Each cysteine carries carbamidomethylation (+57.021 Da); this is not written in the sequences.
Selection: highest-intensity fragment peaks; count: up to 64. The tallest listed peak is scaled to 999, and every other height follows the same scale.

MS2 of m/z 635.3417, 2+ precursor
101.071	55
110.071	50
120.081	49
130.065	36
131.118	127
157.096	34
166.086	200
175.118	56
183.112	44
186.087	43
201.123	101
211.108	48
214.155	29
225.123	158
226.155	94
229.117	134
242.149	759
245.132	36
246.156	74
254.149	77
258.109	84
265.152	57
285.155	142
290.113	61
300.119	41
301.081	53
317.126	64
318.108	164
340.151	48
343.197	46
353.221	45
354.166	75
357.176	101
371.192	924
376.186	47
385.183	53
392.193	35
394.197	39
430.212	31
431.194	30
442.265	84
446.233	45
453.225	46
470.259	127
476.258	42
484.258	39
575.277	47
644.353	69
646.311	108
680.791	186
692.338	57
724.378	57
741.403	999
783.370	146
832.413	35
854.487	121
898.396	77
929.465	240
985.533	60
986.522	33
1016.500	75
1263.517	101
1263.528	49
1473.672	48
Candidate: VGQMLPPAPGFR
Probability correct: 99%
Competing matches: none close
Modified residues: none; Elemental formula: C58H92N16O14S; Theoretical neutral mass: 1268.6700 Da; Bonds covered: 7 of 11; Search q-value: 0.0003; Observed mass: 1268.669 Da; Residues whose order the peaks leave open: V1-G2, P7-A8, P9-F11
What each peak is: 175.118 (y1); 476.258 (y4); 644.353 (y6); 741.403 (y7); 854.487 (y8); 985.533 (y9); 157.096 (b2); 285.155 (b3); 724.378 (y7-17); 317.126 (int. GQM); 430.212 (int. GQML); 101.071 (Q immonium); 120.081 (F immonium)

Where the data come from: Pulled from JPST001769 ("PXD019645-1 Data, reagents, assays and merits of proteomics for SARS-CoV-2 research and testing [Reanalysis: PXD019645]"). Proteolysis: trypsin. Which instrument? Orbitrap Fusion Lumos.